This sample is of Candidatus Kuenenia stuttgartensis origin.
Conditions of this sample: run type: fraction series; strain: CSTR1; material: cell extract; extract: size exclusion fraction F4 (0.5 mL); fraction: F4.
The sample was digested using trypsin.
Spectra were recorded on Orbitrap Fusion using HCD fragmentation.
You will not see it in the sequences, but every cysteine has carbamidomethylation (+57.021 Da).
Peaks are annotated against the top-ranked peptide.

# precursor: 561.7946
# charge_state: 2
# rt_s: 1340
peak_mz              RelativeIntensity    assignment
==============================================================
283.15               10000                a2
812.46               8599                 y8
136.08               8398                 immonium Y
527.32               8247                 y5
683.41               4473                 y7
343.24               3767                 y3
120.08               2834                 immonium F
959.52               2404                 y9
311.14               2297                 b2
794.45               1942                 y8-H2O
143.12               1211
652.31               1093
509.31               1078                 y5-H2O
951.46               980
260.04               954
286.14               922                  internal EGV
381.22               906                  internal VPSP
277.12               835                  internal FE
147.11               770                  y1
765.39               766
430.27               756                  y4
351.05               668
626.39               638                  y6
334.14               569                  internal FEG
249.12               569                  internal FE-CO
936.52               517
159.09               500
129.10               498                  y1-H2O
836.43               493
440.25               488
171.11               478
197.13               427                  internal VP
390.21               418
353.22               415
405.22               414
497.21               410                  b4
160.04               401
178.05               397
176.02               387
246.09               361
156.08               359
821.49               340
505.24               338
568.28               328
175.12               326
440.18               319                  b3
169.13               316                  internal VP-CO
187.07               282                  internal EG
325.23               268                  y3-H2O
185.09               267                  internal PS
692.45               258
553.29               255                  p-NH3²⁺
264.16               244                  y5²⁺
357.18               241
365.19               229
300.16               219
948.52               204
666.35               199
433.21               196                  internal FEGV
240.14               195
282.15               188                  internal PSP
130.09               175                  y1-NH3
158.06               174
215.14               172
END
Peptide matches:
#1 YFEGVPSPVK, 0.99
Modified residues: none; Chemical formula: C54H79N11O15; Theoretical neutral mass: 1121.5757 Da; Precursor error: -0.9 ppm; Backbone bonds with an ion: 8 of 9; Source protein: Isocitrate dehydrogenase [NADP] (icdA, Q1Q2X7); Organism: Kuenenia stuttgartiensis; Precursor neutral mass: 1121.575 Da; Order not fixed by the main ion series: P8-V9